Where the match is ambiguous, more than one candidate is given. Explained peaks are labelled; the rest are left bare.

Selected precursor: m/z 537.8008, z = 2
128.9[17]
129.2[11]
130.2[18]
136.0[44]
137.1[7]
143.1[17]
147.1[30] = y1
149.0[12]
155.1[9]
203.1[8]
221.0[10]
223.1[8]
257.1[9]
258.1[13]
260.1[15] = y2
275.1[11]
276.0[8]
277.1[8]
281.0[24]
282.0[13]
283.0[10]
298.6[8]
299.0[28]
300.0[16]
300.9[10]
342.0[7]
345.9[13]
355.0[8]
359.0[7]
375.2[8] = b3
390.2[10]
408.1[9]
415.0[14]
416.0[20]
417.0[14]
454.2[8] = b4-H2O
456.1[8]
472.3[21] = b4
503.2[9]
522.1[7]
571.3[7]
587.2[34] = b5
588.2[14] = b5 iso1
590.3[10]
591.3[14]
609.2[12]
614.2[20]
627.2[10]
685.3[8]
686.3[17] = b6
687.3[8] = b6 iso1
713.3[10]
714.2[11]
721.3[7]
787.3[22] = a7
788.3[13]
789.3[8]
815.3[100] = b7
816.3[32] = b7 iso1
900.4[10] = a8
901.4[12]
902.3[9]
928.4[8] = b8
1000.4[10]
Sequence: FARPDVEIK
How sure: 99%
Matched intensity: 35%
Bonds covered: 6 of 8
Protein match: Phytanoyl-CoA dioxygenase (Tery_3102, Q10ZT9)
Position in protein: 243-251

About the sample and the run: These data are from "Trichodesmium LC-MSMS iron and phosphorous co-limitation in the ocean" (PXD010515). In terms of species, the sample is from Trichodesmium erythraeum IMS101. Sample details: strain: IMS101. The digesting enzyme was trypsin. The experiment used Orbitrap Fusion as its mass spectrometer. Fragment tolerance: 0.5 m/z.